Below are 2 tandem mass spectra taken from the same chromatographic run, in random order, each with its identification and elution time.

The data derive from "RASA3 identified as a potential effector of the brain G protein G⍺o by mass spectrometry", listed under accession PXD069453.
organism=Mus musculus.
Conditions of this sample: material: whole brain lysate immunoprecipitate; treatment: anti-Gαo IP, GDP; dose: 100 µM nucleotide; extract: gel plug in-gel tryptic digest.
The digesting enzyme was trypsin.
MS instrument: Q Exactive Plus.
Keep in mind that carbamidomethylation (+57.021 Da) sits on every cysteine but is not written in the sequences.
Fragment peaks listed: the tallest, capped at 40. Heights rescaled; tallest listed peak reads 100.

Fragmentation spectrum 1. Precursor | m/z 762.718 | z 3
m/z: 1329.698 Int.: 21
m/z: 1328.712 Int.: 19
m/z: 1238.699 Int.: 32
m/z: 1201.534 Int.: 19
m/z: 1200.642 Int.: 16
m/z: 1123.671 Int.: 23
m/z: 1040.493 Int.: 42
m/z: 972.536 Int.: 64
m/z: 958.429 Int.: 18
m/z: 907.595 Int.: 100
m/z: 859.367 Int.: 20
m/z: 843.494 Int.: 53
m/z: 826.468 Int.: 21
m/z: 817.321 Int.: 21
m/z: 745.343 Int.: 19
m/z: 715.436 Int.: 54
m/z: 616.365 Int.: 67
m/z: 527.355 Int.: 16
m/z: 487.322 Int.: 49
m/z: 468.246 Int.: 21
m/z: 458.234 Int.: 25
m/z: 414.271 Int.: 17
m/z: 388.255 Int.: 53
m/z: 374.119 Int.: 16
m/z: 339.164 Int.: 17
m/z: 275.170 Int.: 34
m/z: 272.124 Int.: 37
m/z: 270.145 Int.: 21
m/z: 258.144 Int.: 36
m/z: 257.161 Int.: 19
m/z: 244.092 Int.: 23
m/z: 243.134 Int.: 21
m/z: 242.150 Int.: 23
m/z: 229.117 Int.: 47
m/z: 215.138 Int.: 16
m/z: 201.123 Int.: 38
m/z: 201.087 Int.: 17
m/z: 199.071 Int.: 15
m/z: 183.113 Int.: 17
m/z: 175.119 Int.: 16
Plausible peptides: {"EAALTN(+0.98)EEVGADLEQVEVLQK": 0.95}
Interpreted peaks:
ion	m/z
y2+	275.17
y3+	388.26
y4+	487.32
y5+	616.37
y6+	715.44
y7+	843.49
y8+	972.54
y10+	1200.64
y12+	1328.71
b2+	201.09
b3+	272.12
b8+	859.37
b9+	958.43
b12+	1201.53
y2-H2O+	257.16
y2-NH3+	258.14
y7-NH3+	826.47
b5-H2O+	468.25
EV-CO internal	201.12
LT internal	215.14
EV internal	229.12
LQ internal	242.15
LE internal	243.13
GAD internal	244.09
N(+0.98)EE internal	374.12
Recorded at 129.3 min

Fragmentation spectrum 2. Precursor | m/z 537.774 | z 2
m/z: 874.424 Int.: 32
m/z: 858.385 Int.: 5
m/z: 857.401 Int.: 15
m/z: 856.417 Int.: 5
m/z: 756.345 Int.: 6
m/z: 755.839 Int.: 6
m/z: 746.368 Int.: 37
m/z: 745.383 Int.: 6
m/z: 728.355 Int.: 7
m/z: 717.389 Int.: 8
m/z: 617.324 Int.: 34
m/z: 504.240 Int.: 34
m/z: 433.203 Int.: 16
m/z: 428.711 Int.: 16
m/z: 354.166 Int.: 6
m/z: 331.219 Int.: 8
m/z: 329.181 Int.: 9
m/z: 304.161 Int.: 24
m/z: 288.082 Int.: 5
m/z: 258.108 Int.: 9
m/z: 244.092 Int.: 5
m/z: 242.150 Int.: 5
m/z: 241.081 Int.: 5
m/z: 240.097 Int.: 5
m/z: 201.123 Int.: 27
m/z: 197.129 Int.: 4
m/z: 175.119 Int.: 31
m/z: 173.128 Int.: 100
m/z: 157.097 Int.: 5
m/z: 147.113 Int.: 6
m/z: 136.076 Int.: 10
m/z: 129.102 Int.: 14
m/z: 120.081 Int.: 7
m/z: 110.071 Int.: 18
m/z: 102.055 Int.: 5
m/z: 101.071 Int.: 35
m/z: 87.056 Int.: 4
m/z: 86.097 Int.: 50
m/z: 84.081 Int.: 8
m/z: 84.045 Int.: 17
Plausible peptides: {"SLQQ(+0.98)LAEER": 0.98}
Interpreted peaks:
ion	m/z
y1+	175.12
y2+	304.16
y3+	433.20
y4+	504.24
y5+	617.32
y6+	746.37
y7+	874.42
b2+	201.12
b3+	329.18
y6-H2O+	728.36
y7-H2O+	856.42
y7-NH3+	857.40
y7-H2O++	428.71
a2+	173.13
LQ internal	242.15
QQ(+0.98) internal	258.11
E-H2O immonium	84.05
L/I immonium	86.10
Q immonium	101.07
E immonium	102.06
Recorded at 70.3 min